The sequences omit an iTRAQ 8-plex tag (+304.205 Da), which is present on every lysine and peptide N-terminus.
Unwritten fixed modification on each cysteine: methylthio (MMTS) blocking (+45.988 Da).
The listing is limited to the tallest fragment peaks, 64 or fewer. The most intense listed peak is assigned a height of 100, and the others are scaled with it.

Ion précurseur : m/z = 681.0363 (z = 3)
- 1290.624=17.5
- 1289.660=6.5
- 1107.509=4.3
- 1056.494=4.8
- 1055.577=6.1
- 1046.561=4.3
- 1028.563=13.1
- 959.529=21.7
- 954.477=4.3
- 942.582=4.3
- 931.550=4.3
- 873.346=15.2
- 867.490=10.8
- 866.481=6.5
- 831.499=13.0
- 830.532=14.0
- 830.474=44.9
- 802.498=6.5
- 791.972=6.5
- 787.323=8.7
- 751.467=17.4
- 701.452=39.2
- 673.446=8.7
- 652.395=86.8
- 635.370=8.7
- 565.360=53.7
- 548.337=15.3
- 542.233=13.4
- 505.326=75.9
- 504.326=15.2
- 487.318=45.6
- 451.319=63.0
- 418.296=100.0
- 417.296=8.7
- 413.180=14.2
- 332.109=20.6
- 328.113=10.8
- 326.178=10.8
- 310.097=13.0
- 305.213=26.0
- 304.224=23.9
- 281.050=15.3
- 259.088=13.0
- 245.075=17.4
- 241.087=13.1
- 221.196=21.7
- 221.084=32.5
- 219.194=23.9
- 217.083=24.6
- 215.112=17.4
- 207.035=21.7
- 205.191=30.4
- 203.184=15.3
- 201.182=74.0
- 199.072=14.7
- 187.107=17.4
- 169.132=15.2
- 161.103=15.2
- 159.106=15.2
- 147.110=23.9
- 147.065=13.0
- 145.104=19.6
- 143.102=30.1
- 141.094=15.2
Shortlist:
1. ISPVEESEDVSNK: firm, 99%
Chemical formula: C73[13C]14H145N21[15N]2O32 | Theoretical neutral mass: 2040.0836 Da | Precursor mass error: +1.7 ppm | Share of listed intensity explained: 50% | Cleavages seen: 10 of 12 | Taxon: Homo sapiens | Precursor neutral mass: 2040.087 Da
Ion assignments:
internal VS: 187.107
internal ES-H2O: 199.072
internal ES: 217.083
internal ED: 245.075
tag ion: 305.213
internal SED: 332.109
b1: 418.296
y1: 451.319
b2-H2O: 487.318
b2: 505.326
y2-NH3: 548.337
y2: 565.360
y3-NH3: 635.370
y3: 652.395
b4: 701.452
y4: 751.467
y5: 866.481
b6: 959.529
b7-H2O: 1028.563
b7: 1046.561
b9: 1290.624

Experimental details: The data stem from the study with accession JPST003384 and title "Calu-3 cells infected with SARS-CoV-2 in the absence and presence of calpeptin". The origin of the sample is Homo sapiens. The sample: strain: Calu-3; material: cells. Digest: trypsin. MS used: TripleTOF 5600.